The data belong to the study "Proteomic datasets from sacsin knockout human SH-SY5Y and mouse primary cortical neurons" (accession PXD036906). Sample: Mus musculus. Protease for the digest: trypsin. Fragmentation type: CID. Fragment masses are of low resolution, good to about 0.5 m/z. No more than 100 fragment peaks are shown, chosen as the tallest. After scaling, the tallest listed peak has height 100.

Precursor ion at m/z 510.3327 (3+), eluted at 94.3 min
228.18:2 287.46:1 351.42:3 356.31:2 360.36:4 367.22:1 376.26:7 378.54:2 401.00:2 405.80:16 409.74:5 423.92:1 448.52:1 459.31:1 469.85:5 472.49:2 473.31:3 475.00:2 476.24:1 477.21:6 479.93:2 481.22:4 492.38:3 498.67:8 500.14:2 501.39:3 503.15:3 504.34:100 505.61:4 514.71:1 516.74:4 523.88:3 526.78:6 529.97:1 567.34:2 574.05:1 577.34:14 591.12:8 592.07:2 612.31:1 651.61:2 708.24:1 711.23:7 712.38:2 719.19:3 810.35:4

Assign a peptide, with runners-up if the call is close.
[TMT6plex]-VLGIVVQNTK[TMT6plex]
Estimated probability: 99%
Runners-up: none in contention

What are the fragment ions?
parent-H2O 3+ (504.34) | b6 2+ (405.80) | b9 2+ (577.34) | y3 (591.12) | b5 (711.23) | y1 (376.26) | b8 2+ (526.78) | y2 (477.21) | b7 2+ (469.85) | y5 2+ (409.74) | b3-H2O (481.22) | b6 (810.35) | y4 (719.19) | b5 2+ (356.31) | b5 M+1 (712.38) | y3 M+1 (592.07)

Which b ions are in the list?
b5, b6, b7, b8 and b9.